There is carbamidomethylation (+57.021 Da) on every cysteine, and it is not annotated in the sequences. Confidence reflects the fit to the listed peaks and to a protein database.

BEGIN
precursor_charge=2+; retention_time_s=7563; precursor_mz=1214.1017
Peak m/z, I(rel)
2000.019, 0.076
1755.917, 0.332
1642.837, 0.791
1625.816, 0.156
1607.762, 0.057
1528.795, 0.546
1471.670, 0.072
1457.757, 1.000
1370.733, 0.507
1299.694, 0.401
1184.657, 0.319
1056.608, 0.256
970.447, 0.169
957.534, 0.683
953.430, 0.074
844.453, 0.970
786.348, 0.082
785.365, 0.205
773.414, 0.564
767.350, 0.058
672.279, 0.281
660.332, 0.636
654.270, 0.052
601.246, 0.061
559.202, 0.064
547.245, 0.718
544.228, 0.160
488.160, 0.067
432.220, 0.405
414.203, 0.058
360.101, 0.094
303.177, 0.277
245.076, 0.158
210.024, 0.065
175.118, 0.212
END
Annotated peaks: 175.118 [y1], 245.076 [int DE], 303.177 [y2], 360.101 [int DED], 432.220 [y3], 488.160 [int DEDQ], 544.228 [b5], 547.245 [y4], 654.270 [b6-H2O], 660.332 [y5], 672.279 [b6], 767.350 [b7-H2O], 773.414 [y6], 785.365 [b7], 844.453 [y7], 953.430 [b9-NH3], 957.534 [y8], 970.447 [b9], 1056.608 [y9], 1184.657 [y10], 1299.694 [y11], 1370.733 [y12], 1457.757 [y13], 1528.795 [y14], 1625.816 [y15-NH3], 1642.837 [y15], 1755.917 [y16]
Candidate: AIDEDQLNASADQVIALIDEQR (possible, 50%); else AIDEDQLNASADQVIALLDEQR (possible, 50%)
Leucine and isoleucine cannot be told apart here.

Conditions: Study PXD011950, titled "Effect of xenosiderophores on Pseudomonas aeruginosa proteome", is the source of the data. The origin of the sample is Pseudomonas aeruginosa PAO1. Enzymatic digestion was performed using trypsin. The measurements were made on Q Exactive.